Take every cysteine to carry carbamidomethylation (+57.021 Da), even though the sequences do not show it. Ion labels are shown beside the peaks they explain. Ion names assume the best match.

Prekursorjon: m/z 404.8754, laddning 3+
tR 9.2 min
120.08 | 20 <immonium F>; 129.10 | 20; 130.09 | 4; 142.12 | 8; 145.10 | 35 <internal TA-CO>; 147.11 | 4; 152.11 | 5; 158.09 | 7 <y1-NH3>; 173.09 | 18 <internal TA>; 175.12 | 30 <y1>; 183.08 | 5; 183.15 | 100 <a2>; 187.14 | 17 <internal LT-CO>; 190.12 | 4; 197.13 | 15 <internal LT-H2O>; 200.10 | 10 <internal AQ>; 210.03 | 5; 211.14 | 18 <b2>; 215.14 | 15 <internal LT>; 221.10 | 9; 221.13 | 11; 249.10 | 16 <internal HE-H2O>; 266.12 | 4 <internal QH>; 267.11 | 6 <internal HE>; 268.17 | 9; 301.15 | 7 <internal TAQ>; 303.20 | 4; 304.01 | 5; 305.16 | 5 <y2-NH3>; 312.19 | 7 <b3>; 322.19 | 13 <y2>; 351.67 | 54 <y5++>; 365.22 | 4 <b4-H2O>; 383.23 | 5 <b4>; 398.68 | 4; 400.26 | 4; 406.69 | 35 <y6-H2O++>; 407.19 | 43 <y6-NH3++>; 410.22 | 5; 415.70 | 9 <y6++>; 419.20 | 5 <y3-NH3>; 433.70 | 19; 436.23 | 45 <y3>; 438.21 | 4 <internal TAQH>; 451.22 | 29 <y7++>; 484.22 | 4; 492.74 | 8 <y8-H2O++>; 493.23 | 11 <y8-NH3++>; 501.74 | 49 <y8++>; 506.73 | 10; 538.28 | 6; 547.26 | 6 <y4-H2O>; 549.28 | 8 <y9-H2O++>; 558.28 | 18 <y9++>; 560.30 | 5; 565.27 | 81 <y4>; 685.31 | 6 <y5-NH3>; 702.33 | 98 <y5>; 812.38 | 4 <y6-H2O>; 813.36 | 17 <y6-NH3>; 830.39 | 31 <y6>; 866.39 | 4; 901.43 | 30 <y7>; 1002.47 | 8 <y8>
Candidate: PLTAQHENFR
Reliability: 0.99
Modifications: none
Molecular formula: C53H81N17O16
Monoisotopic mass: 1211.6047 Da
Precursor mass error: -0.3 ppm
Backbone bonds with an ion: 9 of 9
From protein: Ubiquitin carboxyl-terminal hydrolase isozyme L1 (UCHL1, P09936)
Location: 54-63
Organism: Homo sapiens

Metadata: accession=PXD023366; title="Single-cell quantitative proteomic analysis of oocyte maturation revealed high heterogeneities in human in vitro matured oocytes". Sample from Homo sapiens. Conditions of this sample: material: oocyte (single cell); time: germinal vesicle stage; treatment: none (immature). Protease for the digest: trypsin. The mass spectrometer used was Q Exactive HF, with HCD as the fragmentation method.